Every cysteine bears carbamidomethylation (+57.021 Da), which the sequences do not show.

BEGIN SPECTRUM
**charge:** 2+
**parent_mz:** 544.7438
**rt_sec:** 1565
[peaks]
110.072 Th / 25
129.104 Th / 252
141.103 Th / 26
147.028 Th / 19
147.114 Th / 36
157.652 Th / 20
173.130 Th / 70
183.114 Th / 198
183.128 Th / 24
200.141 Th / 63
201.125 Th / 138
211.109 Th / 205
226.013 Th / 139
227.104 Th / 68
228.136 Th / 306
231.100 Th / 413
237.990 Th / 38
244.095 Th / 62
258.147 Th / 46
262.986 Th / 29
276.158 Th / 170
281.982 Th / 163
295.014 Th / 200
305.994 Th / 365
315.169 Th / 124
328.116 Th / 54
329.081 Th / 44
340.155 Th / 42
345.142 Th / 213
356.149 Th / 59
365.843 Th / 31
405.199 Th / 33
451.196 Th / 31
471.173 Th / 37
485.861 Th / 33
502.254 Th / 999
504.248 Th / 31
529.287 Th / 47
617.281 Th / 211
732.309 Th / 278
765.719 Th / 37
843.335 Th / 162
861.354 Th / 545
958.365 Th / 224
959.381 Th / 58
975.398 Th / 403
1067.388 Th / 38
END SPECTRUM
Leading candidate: LNEDDPEEK
Reliability: 99%
PTMs: none
Elemental formula: C44H69N11O21
Theoretical neutral mass: 1087.4669 Da
Error: +5.6 ppm
Matched intensity: 63%
Observed mass: 1087.473 Da
Peaks accounted for: 147.114 y1; 276.158 y2; 405.199 y3; 502.254 y4; 617.281 y5; 732.309 y6; 861.354 y7; 975.398 y8; 228.136 b2; 129.104 y1-H2O; 258.147 y2-H2O; 843.335 y7-H2O; 958.365 y8-NH3; 211.109 b2-NH3; 340.155 b3-NH3; 200.141 a2; 227.104 internal PE; 244.095 internal NE; 328.116 internal DDP; 356.149 internal PEE; 471.173 internal DPEE

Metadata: Biological source: Homo sapiens. Acquired with HCD fragmentation.